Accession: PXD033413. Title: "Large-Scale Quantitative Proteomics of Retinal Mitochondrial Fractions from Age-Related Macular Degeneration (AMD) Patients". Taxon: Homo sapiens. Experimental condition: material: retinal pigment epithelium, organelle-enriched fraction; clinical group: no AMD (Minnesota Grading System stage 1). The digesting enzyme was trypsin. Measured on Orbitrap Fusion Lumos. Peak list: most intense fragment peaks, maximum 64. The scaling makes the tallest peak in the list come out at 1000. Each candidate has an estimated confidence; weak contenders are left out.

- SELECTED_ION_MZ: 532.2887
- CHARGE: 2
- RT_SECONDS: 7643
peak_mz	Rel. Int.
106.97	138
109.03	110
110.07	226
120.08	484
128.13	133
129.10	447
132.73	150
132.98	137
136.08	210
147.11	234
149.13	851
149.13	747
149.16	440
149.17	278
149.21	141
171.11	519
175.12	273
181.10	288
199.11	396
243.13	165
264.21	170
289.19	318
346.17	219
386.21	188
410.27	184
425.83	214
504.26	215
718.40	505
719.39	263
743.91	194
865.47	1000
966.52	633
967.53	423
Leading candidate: PTFWPLFR
How sure: confident, 98%
Chemical formula: C55H74N12O10 | Theoretical neutral mass: 1062.5651 Da | Error: -2.1 ppm | Matched intensity: 40% | Cleavages seen: 4 of 7 | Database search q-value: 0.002 | Protein: Cullin-9 (CUL9, Q8IWT3) | Taxon: Homo sapiens | Precursor neutral mass: 1062.563 Da | Order not shown by the fragments: W4-F7
Explained peaks:
175.12: y(1) +R
718.40: y(5)
865.47: y(6) +F
966.52: y(7) +T
199.11: b(2) +PT
346.17: b(3) +F
181.10: b(2)-18
171.11: a(2)
120.08: F immonium